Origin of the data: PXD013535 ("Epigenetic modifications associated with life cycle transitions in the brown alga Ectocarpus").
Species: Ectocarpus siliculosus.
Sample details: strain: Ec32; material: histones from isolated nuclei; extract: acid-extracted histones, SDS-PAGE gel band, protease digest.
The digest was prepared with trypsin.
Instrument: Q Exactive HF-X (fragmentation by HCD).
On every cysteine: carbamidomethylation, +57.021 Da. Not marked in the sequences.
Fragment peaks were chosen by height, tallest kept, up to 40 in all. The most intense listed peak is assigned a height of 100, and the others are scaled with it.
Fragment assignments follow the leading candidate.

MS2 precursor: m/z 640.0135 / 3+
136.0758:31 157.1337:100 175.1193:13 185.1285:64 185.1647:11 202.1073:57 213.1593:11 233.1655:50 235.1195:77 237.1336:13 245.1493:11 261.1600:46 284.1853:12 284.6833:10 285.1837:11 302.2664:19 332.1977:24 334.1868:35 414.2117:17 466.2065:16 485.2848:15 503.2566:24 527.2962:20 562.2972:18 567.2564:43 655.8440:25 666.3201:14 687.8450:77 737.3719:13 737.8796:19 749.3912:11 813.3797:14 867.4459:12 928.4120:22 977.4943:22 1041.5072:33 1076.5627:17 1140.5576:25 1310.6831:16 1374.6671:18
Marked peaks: a(2) 157.13, y(1) 175.12, b(2) 185.13, IV-CO internal 185.16, IV internal 213.16, LF-CO internal 233.17, PH internal 235.12, HV internal 237.13, LF internal 261.16, b(3) 332.20, VPH internal 334.19, y(4) 466.21, y(5)-CH4SO 503.26, PHVLD internal 562.30, y(5) 567.26, y(12)-CH4SO++ 655.84, y(6) 666.32, y(12)++ 687.85, y(13)++ 737.37, y(13)++ isotope 737.88, y(7)-CH4SO 749.39, y(7) 813.38, y(15)++ 867.45, y(8) 928.41, y(9)-CH4SO 977.49, y(9) 1041.51, y(10)-CH4SO 1076.56, y(10) 1140.56, y(12)-CH4SO 1310.68, y(12) 1374.67
First choice: ALFIVPHVLDFVTSM(+15.99)GR (prob. 0.99)
PTMs: oxidation on M15
Chemical formula: C89H140N22O23S
Calculated mass: 1917.0182 Da
Precursor mass error: +0.2 ppm
Share of listed intensity explained: 81%
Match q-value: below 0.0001
From protein: Peptidase M1 leukotriene A4 hydrolase/aminopeptidase C-terminal domain-containing protein (Esi_0143_0027, D7FKC4)
Neutral mass: 1917.019 Da